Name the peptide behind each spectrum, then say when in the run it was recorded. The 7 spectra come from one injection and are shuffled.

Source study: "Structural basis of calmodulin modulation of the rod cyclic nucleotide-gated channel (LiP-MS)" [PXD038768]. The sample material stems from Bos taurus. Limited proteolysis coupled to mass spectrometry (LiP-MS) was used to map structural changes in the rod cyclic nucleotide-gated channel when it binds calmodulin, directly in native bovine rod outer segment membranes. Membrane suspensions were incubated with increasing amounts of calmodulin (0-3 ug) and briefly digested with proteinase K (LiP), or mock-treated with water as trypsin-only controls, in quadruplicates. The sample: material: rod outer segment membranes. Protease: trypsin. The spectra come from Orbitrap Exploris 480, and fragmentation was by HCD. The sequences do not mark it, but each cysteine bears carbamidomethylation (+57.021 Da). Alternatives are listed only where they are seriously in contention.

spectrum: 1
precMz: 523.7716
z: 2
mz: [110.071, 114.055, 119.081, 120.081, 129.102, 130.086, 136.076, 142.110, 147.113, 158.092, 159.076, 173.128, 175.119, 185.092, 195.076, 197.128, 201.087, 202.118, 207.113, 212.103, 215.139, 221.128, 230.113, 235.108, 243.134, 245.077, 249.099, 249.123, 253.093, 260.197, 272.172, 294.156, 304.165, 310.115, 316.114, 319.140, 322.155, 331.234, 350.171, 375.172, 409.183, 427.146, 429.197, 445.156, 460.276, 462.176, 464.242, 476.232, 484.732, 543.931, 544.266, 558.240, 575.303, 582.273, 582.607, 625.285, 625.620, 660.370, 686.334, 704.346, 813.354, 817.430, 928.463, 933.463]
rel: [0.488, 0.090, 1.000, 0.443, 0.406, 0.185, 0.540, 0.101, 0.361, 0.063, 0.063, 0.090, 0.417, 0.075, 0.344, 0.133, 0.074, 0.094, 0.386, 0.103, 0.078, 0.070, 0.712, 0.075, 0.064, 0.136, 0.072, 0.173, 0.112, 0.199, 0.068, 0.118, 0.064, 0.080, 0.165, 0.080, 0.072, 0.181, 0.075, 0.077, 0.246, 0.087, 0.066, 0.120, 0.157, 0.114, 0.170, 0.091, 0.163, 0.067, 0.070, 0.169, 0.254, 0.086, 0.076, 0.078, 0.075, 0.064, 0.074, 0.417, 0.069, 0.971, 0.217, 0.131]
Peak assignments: 147.113 [y1 +K] | 260.197 [y2 +L] | 331.234 [y3 +A] | 460.276 [y4 +E] | 575.303 [y5 +D] | 704.346 [y6 +E] | 817.430 [y7 +L] | 230.113 [b2 +TQ] | 129.102 [y1-H2O] | 130.086 [y1-NH3] | 686.334 [y6-H2O] | 928.463 [y8-NH3] | 464.242 [y8-H2O²⁺] | 212.103 [b2-H2O] | 202.118 [a2] | 316.114 [internal DEA] | 429.197 [internal DEAL] | 445.156 [internal EDEA]
Possible peptides:
  TQLEDEALK | 99%
RT (min): 43.3

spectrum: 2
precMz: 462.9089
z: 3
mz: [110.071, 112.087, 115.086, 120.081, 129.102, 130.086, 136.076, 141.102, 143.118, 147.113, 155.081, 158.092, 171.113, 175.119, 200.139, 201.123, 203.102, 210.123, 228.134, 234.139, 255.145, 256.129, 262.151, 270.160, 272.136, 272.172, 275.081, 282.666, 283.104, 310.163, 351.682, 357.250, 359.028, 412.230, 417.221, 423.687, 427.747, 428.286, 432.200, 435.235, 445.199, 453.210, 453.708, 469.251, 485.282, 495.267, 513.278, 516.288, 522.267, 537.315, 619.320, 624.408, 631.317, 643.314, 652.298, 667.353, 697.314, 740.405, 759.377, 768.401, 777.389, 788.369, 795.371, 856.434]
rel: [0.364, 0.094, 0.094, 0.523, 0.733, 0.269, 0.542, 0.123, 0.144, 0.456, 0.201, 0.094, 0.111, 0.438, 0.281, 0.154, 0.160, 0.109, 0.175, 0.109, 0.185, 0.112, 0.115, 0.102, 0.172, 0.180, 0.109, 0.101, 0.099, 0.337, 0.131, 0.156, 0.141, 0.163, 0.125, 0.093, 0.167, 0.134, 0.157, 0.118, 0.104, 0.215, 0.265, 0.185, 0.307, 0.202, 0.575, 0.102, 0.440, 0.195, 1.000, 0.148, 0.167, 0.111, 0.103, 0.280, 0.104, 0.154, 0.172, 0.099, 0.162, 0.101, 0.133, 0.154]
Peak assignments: 175.119 [y1 +R] | 272.172 [y2 +P] | 435.235 [y3 +Y] | 522.267 [y4 +S] | 619.320 [y5 +P] | 310.163 [y5²⁺] | 777.389 [y7 +GT] | 412.230 [b4] | 513.278 [b5 +T] | 667.353 [b7 +PG] | 768.401 [b8 +T] | 158.092 [y1-NH3] | 255.145 [y2-NH3] | 351.682 [y6-H2O²⁺] | 759.377 [y7-H2O] | 856.434 [y8-H2O] | 495.267 [b5-H2O] | 485.282 [a5] | 740.405 [a8] | 256.129 [internal TPG] | 112.087 [imm(R-NH3)] | 136.076 [imm(Y)]
Possible peptides:
  RTPGTPGTPSYPR | 99%
RT (min): 36.6

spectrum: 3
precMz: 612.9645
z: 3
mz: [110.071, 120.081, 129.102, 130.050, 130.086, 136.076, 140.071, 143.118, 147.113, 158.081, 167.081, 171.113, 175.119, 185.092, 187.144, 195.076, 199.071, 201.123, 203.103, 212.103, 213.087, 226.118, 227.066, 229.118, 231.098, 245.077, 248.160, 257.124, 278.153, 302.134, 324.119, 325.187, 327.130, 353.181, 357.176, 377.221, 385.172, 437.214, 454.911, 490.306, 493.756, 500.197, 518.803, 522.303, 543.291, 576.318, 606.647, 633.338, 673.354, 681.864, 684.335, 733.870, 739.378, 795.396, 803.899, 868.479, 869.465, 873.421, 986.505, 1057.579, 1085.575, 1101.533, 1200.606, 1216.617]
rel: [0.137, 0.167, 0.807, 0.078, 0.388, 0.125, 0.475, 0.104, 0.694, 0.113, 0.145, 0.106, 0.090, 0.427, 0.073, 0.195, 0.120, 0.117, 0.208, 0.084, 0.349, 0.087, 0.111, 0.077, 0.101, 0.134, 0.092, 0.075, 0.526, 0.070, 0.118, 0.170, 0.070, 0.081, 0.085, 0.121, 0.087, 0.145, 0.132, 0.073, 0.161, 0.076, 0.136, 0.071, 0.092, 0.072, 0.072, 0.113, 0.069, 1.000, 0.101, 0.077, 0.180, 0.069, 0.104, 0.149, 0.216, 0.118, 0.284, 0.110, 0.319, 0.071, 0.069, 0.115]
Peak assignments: 147.113 [y1 +K] | 278.153 [y2 +M] | 377.221 [y3 +V] | 490.306 [y4 +L] | 518.803 [y8²⁺] | 576.318 [y9²⁺ +D] | 633.338 [y10²⁺ +N] | 681.864 [y11²⁺ +P] | 739.378 [y12²⁺ +D] | 803.899 [y13²⁺ +E] | 231.098 [b2 +ET] | 129.102 [y1-H2O] | 130.086 [y1-NH3] | 673.354 [y11-NH3²⁺] | 213.087 [b2-H2O] | 203.103 [a2] | 327.130 [internal DPN] | 136.076 [imm(Y)]
Possible peptides:
  ETEDPNDNRYLLVMK | 99%
RT (min): 73.2

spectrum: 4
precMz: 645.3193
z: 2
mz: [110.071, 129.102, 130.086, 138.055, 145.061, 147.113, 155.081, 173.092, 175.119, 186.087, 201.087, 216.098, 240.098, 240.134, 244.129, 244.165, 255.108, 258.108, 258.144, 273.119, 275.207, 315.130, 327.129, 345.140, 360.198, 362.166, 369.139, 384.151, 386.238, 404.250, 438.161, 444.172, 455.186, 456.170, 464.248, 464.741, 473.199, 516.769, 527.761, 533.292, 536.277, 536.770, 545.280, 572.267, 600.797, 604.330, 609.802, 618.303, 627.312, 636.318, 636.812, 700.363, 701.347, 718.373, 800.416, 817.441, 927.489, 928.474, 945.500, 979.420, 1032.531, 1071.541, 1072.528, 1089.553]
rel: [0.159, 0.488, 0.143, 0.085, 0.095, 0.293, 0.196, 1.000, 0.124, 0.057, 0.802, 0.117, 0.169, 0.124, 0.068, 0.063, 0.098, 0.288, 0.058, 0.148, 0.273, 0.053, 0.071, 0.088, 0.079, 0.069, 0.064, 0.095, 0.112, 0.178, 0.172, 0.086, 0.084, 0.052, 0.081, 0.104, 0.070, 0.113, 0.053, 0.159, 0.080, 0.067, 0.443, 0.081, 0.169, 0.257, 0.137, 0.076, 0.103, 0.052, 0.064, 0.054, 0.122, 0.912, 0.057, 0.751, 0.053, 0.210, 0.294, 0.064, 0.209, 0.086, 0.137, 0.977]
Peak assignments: 147.113 [y1 +K] | 275.207 [y2 +K] | 404.250 [y3 +E] | 533.292 [y4 +E] | 604.330 [y5 +A] | 718.373 [y6 +N] | 817.441 [y7 +V] | 945.500 [y8 +Q] | 1032.531 [y9 +S] | 516.769 [y9²⁺] | 1089.553 [y10 +G] | 545.280 [y10²⁺] | 609.802 [y11²⁺ +E] | 201.087 [b2 +AE] | 258.108 [b3 +G] | 345.140 [b4 +S] | 473.199 [b5 +Q] | 572.267 [b6 +V] | 129.102 [y1-H2O] | 130.086 [y1-NH3] | 386.238 [y3-H2O] | 700.363 [y6-H2O] | 701.347 [y6-NH3] | 800.416 [y7-NH3] | 927.489 [y8-H2O] | 928.474 [y8-NH3] | 464.248 [y8-H2O²⁺] | 464.741 [y8-NH3²⁺] | 1071.541 [y10-H2O] | 1072.528 [y10-NH3] | 536.277 [y10-H2O²⁺] | 536.770 [y10-NH3²⁺] | 600.797 [y11-H2O²⁺] | 240.098 [b3-H2O] | 327.129 [b4-H2O] | 455.186 [b5-H2O] | 456.170 [b5-NH3] | 173.092 [a2] | 636.318 [prec-H2O²⁺] | 636.812 [prec-NH3²⁺] | 145.061 [internal GS] | 186.087 [internal NA] | 216.098 [internal SQ] | 240.134 [internal EK-H2O] | 255.108 [internal GSQ-H2O] | 258.144 [internal EK] | 273.119 [internal GSQ] | 315.130 [internal NAE] | 444.172 [internal NAEE]
Possible peptides:
  AEGSQVNAEEKK | 99%
RT (min): 12.8

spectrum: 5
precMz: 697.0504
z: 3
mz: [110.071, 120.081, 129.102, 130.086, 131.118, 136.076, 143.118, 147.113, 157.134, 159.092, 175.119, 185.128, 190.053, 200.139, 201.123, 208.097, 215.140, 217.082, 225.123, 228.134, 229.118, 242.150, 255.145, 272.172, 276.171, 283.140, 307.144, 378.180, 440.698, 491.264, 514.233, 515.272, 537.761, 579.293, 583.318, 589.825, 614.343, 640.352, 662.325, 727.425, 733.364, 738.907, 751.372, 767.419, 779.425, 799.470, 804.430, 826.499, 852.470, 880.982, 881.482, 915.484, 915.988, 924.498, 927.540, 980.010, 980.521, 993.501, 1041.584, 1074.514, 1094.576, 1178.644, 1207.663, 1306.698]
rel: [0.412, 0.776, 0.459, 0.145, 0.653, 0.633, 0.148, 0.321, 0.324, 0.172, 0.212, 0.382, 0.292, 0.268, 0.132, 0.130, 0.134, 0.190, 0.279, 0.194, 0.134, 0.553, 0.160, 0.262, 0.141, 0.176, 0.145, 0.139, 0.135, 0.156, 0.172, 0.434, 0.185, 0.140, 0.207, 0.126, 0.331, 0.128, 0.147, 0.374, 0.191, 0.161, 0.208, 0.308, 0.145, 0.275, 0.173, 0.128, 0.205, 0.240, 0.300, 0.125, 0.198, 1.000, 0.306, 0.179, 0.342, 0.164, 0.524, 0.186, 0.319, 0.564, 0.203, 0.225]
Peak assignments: 175.119 [y1 +R] | 272.172 [y2 +P] | 515.272 [y4 +GW] | 614.343 [y5 +V] | 727.425 [y6 +L] | 826.499 [y7 +V] | 927.540 [y8 +T] | 1041.584 [y9 +N] | 1178.644 [y10 +H] | 589.825 [y10²⁺] | 1306.698 [y11 +Q] | 738.907 [y13²⁺ +GL] | 767.419 [y14²⁺ +G] | 852.470 [y16²⁺ +GL] | 880.982 [y17²⁺ +G] | 924.498 [y18²⁺ +S] | 242.150 [b2 +IQ] | 255.145 [y2-NH3] | 915.484 [y18-H2O²⁺] | 915.988 [y18-NH3²⁺] | 980.010 [y19-NH3²⁺] | 225.123 [b2-NH3] | 779.425 [b16-NH3²⁺] | 201.123 [internal TV] | 228.134 [internal GGL] | 110.071 [imm(H)] | 159.092 [imm(W)] | 881.482 [y17²⁺ 13C] | 980.521 [y19-NH3²⁺ 13C]
Possible peptides:
  IQSGGLGGLQHNTVLVGWPR | 99%
RT (min): 97.9

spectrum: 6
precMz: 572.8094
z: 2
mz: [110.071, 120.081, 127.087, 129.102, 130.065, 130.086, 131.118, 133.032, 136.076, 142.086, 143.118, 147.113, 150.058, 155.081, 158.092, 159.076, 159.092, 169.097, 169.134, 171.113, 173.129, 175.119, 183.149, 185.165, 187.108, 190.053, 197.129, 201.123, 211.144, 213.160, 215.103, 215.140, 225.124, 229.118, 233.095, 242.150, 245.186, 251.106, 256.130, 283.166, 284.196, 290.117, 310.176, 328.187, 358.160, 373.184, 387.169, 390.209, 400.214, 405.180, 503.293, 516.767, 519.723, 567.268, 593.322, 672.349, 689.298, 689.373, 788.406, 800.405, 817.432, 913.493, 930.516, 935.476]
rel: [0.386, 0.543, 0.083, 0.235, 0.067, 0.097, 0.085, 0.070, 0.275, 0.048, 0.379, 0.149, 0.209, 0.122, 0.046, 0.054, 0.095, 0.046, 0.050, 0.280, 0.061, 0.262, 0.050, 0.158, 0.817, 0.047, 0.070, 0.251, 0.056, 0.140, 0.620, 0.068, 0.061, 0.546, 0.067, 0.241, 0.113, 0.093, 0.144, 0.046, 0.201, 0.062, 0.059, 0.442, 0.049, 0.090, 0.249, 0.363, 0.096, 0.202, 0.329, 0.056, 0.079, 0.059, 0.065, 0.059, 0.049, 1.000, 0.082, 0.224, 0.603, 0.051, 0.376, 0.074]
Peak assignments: 175.119 [y1 +R] | 390.209 [y3 +SQ] | 503.293 [y4 +I] | 689.373 [y5 +W] | 817.432 [y6 +Q] | 930.516 [y7 +L] | 215.103 [b2 +DV] | 328.187 [b3 +L] | 158.092 [y1-NH3] | 373.184 [y3-NH3] | 672.349 [y5-NH3] | 800.405 [y6-NH3] | 400.214 [y6-H2O²⁺] | 913.493 [y7-NH3] | 310.176 [b3-H2O] | 187.108 [a2] | 173.129 [internal IS-CO] | 185.165 [internal VL-CO] | 201.123 [internal IS] | 213.160 [internal VL] | 242.150 [internal LQ] | 159.092 [imm(W)]
Possible peptides:
  DVLQWISQR | 99%
RT (min): 102.2

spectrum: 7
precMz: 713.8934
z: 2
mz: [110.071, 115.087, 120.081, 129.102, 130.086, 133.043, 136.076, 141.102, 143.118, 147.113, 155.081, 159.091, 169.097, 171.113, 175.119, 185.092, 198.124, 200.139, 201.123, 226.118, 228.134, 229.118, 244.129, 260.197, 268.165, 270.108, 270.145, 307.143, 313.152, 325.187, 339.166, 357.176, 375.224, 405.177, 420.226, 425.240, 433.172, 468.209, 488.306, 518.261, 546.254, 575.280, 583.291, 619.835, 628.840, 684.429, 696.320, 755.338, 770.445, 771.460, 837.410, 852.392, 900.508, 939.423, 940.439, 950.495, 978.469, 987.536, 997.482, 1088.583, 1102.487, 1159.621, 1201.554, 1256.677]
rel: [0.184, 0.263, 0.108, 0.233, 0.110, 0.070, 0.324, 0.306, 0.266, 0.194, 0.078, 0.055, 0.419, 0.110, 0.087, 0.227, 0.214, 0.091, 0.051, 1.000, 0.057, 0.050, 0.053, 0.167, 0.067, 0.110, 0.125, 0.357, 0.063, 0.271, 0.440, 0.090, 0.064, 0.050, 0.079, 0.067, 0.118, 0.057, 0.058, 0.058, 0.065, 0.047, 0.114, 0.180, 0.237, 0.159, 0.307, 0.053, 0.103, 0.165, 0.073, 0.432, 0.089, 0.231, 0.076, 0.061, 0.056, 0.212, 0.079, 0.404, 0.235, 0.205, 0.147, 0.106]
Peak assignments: 147.113 [y1 +K] | 260.197 [y2 +L] | 375.224 [y3 +D] | 488.306 [y4 +L] | 684.429 [y6 +PV] | 771.460 [y7 +S] | 900.508 [y8 +E] | 987.536 [y9 +S] | 1088.583 [y10 +T] | 1159.621 [y11 +A] | 1256.677 [y12 +P] | 628.840 [y12²⁺] | 171.113 [b2 +AV] | 268.165 [b3 +P] | 129.102 [y1-H2O] | 130.086 [y1-NH3] | 619.835 [y12-H2O²⁺] | 143.118 [a2] | 270.145 [internal PAT] | 357.176 [internal PATS] | 425.240 [internal PVLD]
Possible peptides:
  AVPATSESPVLDLK | 99%
RT (min): 74.9